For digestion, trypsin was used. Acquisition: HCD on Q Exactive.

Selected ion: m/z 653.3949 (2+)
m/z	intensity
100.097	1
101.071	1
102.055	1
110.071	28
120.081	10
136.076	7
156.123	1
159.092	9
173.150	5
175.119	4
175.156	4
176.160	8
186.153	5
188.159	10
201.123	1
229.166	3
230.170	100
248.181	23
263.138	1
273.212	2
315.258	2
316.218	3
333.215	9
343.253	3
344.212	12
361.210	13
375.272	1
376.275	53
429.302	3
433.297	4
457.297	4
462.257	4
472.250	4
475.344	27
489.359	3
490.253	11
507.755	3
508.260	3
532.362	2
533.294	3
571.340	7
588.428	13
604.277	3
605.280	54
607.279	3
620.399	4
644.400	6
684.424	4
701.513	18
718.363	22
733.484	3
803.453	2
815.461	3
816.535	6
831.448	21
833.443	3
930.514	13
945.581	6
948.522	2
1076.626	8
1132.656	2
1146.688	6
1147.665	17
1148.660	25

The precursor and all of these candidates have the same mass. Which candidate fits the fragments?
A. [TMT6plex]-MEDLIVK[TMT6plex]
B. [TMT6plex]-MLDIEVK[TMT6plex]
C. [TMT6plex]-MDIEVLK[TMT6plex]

A, peptide [TMT6plex]-MEDLIVK[TMT6plex]. Count of matched b and y ions: 12 for A, 6 for B and 7 for C.

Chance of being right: 0.99
Ions assigned: immonium E (102.055); intact tag (230.170); a1 (333.215); b1 (361.210); y1 (376.275); a2 (462.257); y2 (475.344); b2 (490.253); y3 (588.428); b3 (605.280); y4 (701.513); b4 (718.363); a5 (803.453); y5 (816.535); b5 (831.448); b6 (930.514); y6 (945.581)